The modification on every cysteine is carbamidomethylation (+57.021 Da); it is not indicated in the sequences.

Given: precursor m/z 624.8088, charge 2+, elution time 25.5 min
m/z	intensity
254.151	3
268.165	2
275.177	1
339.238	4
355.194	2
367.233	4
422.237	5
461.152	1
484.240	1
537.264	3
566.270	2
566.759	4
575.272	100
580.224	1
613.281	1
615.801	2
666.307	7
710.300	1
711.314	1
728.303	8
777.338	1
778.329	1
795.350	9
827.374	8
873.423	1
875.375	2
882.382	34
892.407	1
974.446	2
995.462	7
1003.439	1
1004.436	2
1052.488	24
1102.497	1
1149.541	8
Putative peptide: VPGISEEDFQK - 0.99
Molecular formula: C55H85N13O20 | Calculated monoisotopic mass: 1247.6034 Da | Matched intensity: 92% | Bonds covered: 10 of 10 | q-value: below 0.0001 | Precursor neutral mass: 1247.603 Da | Residues the ladder does not order: none
Interpreted peaks:
254.151	3	b3
268.165	2	int PGI
275.177	1	?
339.238	4	a4
355.194	2	int PGIS
367.233	4	b4
422.237	5	y3
461.152	1	int SEED
484.240	1	int PGISE
537.264	3	y4
566.270	2	y10-18^2+
566.759	4	y10-17^2+
575.272	100	y10^2+
580.224	1	?
613.281	1	int PGISEE
615.801	2	prec-18^2+
666.307	7	y5
710.300	1	?
711.314	1	?
728.303	8	?
777.338	1	y6-18
778.329	1	y6-17
795.350	9	y6
827.374	8	b8
873.423	1	?
875.375	2	?
882.382	34	y7
892.407	1	?
974.446	2	b9
995.462	7	y8
1003.439	1	?
1004.436	2	?
1052.488	24	y9
1102.497	1	b10
1149.541	8	y10

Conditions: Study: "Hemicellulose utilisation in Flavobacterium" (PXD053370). Sample from Flavobacterium sp. F52. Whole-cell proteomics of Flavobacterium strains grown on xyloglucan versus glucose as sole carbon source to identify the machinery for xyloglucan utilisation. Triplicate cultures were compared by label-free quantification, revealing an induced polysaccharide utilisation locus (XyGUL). Recorded for this sample: strain: DSM2064 (UW101); material: whole cells; medium: minimal A medium with xyloglucan. Peptides were produced with trypsin as the protease. What were the spectra measured on? Orbitrap Fusion.